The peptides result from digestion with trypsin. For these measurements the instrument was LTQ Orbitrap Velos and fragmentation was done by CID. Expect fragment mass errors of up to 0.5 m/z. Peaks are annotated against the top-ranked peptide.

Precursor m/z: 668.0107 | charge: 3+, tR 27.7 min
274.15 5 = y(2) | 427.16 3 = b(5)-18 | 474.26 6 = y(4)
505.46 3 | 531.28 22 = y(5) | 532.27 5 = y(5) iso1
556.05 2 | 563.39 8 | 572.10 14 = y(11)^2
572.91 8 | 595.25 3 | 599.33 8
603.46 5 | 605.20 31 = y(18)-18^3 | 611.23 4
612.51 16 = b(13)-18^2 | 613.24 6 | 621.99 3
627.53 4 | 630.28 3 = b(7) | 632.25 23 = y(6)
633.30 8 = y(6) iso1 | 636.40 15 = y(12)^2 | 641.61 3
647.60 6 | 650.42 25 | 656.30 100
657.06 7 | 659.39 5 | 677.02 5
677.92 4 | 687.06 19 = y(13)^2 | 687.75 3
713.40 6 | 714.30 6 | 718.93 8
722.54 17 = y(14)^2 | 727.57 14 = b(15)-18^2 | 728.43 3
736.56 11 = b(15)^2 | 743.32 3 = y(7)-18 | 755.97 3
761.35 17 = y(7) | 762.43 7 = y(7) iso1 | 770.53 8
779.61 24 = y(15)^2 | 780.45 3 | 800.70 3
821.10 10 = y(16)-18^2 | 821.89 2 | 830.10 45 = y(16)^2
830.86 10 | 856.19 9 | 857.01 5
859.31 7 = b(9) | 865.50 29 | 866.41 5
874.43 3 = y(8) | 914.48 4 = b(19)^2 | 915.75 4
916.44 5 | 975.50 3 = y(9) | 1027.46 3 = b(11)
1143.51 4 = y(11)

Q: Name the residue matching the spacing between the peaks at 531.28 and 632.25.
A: For a gap of 100.97, the match is threonine (T), with residue mass 101.05.

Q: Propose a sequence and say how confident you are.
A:
- GNTATNATKPATLETGAEVR, probability 0.99

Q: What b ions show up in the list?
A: b7, b9, b11, b15 and b19.

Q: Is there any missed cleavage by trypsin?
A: Missed cleavages: none.

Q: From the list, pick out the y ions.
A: y2, y4, y5, y6, y7, y8, y9, y11, y12, y13, y14, y15 and y16.

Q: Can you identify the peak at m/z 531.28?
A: The peak at m/z 531.28 comes from y(5), that is, the last 5 residues (GAEVR), charge 1+.